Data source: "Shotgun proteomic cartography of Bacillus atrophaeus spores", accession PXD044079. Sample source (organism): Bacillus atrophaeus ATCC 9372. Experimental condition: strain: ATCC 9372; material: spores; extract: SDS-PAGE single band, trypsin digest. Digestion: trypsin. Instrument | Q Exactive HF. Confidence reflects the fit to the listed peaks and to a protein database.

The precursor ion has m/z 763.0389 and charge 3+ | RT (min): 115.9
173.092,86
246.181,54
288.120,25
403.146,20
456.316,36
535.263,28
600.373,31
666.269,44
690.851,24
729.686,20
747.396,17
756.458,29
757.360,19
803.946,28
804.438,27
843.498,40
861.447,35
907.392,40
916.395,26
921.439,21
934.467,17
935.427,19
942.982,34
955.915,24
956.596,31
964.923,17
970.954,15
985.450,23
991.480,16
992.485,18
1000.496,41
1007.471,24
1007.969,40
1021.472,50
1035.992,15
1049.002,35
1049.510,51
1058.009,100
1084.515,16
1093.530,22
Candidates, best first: {"TADDYDLILTGDLSGVGSPIVK plus a calcium ion in place of two protons (+37.947 Da), site not determined": "90%"}
From protein: Stage V sporulation protein AD (BATR1942_09985, A0ABM5LYG5); Taxon: Bacillus atrophaeus; Precursor neutral mass: 2286.095 Da
What each peak is: 246.181 [y2]; 456.316 [y4]; 600.373 [y6]; 756.458 [y8]; 843.498 [y9]; 690.851 [y14(2+)]; 747.396 [y15(2+)]; 803.946 [y16(2+)]; 861.447 [y17(2+)]; 942.982 [y18(2+)]; 1000.496 [y19(2+)]; 1058.009 [y20(2+)]; 1093.530 [y21(2+)]; 173.092 [b2]; 288.120 [b3]; 403.146 [b4]; 907.392 [b8]; 934.467 [y18-NH3(2+)]; 991.480 [y19-H2O(2+)]; 1049.002 [y20-H2O(2+)]; 1049.510 [y20-NH3(2+)]; 1084.515 [y21-H2O(2+)]; 757.360 [p-NH3(3+)]